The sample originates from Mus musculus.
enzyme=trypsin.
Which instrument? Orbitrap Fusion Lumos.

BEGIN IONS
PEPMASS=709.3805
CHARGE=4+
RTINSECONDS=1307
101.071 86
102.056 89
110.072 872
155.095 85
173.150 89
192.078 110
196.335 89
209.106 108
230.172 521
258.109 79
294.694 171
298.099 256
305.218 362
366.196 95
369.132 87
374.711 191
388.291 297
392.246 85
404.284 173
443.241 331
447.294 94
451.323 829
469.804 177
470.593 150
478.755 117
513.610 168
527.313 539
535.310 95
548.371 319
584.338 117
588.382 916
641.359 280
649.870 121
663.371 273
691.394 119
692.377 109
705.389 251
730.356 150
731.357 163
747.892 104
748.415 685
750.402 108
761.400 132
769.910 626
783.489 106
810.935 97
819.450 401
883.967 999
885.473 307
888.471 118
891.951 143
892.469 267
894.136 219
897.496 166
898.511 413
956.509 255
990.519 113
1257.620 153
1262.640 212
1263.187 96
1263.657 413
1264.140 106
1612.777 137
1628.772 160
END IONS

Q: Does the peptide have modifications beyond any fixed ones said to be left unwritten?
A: Yes. Present: a TMTpro tag on the N-terminus, a TMTpro tag on K3, carbamidomethylation on C15 and a TMTpro tag on K17.

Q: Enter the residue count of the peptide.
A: The peptide has 17 residues.

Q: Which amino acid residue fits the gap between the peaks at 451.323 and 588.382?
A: Between the peaks lies a gap of 137.059, matching histidine (H), for which the residue mass is 137.059.

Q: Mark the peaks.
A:
  451.323 y1 +K[TMTpro]
  588.382 y2 +H
  294.694 y2²⁺
  748.415 y3 +C[Carbamidomethyl]
  374.711 y3²⁺
  885.473 y4 +H
  443.241 y4²⁺
  956.509 y5 +A
  478.755 y5²⁺
  891.951 y13²⁺
  392.246 b1 +[TMTpro]-S
  469.804 b3²⁺ +NK[TMTpro]
  366.196 y3-NH3²⁺
  101.071 Q immonium
  102.056 E immonium
  110.072 H immonium
  305.218 intact tag

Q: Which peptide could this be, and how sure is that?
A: [TMTpro]-SNK[TMTpro]NGGNQEVEIAHC[Carbamidomethyl]HK[TMTpro]
Conf.: fairly confident, 90%
Runners-up: -

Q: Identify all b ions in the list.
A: b1 and b3.

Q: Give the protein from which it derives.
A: cAMP-dependent protein kinase type II-alpha regulatory subunit (Prkar2a, P12367), residues 313 to 329.

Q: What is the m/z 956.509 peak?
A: That peak, m/z 956.509, is y5: the last 5 residues (AHCHK), charge 1+.

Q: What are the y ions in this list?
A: y1, y2, y3, y4, y5 and y13.